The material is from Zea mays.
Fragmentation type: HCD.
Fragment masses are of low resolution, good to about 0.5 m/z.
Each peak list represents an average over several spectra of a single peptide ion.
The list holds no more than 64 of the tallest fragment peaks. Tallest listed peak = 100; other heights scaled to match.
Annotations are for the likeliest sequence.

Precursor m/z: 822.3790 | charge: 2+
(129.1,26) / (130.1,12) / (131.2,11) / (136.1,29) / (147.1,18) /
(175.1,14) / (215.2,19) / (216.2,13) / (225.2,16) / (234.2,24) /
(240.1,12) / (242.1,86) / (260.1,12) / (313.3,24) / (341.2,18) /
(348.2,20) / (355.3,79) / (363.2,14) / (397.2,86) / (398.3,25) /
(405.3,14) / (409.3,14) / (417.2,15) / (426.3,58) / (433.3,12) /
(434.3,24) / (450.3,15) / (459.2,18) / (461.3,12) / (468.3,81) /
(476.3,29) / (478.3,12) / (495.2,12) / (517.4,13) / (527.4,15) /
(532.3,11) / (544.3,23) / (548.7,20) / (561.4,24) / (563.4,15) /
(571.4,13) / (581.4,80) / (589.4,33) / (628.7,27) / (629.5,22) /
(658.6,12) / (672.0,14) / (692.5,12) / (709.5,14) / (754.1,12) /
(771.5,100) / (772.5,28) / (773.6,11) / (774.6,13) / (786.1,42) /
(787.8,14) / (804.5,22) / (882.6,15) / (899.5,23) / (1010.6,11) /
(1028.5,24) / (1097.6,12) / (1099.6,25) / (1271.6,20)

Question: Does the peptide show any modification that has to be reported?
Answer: No.

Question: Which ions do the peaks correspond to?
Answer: y1 175.1, y3 417.2, y4 532.3, y7 771.5, y8 899.5, y8^2 450.3, y9 1028.5, y10 1099.6, y12 1271.6, b2 215.2, y9-H2O 1010.6, b4-H2O 355.3, b6-H2O 527.4, a6 517.4, y7 iso1 772.5

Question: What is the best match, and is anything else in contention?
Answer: VDASGDAEQPAADELR
Match confidence: 99%
Competing matches: nothing close

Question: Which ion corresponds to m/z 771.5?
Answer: The peak at m/z 771.5 is y7: the last 7 residues (PAADELR), charge 1+.

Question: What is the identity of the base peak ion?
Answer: m/z 771.5 = y7; the last 7 residues (PAADELR), charge 1+.

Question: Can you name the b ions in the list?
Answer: b2.

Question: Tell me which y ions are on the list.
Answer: y1, y3, y4, y7, y8, y9, y10 and y12.